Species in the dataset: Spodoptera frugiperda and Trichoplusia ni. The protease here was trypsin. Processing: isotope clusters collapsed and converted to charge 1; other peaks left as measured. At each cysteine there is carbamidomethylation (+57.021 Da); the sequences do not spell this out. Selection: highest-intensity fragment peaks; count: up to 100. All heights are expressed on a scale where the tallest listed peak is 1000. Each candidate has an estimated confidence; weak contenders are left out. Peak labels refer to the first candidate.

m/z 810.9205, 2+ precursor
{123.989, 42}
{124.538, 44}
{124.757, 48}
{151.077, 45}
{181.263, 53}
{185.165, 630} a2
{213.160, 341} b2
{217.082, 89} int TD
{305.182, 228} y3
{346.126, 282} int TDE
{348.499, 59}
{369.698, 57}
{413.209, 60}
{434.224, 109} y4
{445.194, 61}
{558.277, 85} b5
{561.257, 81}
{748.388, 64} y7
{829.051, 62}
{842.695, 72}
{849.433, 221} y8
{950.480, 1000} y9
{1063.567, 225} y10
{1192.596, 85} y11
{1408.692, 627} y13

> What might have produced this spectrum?
VITDEITTSQVEGTK
Certainty: near certain